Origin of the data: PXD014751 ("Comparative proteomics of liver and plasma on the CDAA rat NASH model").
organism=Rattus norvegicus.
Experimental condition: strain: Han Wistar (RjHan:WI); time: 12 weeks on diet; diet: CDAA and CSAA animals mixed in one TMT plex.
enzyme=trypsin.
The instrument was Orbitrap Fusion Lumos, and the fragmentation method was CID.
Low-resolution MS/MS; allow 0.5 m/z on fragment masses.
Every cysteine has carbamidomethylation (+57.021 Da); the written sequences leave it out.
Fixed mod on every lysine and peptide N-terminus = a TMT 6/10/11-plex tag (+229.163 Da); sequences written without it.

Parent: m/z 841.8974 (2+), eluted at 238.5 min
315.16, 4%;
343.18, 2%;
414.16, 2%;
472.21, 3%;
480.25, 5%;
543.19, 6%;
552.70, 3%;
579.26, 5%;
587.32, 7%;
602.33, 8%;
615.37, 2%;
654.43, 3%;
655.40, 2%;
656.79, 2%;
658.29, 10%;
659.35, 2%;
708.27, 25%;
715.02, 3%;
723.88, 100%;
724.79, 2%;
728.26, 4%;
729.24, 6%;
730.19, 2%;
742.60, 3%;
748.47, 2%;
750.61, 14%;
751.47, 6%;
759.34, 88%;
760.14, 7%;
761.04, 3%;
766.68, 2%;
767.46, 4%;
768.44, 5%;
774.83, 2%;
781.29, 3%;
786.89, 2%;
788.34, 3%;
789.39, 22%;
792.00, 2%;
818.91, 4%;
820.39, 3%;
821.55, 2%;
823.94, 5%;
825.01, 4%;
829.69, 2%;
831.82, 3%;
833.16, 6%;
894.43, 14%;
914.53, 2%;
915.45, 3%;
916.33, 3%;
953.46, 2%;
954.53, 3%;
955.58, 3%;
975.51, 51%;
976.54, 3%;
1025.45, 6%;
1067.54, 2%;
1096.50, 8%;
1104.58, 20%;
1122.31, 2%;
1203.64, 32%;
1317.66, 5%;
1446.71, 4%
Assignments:
  480.25 y4
  579.26 y5 +V
  708.27 y6 +E
  894.43 y7 +W
  1025.45 y8 +M
  1096.50 y9 +A
  587.32 b3 +EDI
  658.29 b4 +A
  789.39 b5 +M
  975.51 b6 +W
  1104.58 b7 +E
  1203.64 b8 +V
  1317.66 b9 +N
  1446.71 b10 +E
  659.35 b4 iso1
  976.54 b6 iso1
Best match: EDIAMWEVNEAF - 99%
PTMs: only the fixed ones
Chemical formula: C73[13C]4H112N15[15N]O24S
Error: -3.5 ppm
Source protein: Acetyl-CoA acetyltransferase, mitochondrial (Acat1, P17764)
Protein positions: 342-353
Species: Rattus norvegicus
Observed mass: 1681.780 Da
Peptide ends: one end was not made by the enzyme
Order not fixed by the main ion series: E1-I3, A11-F12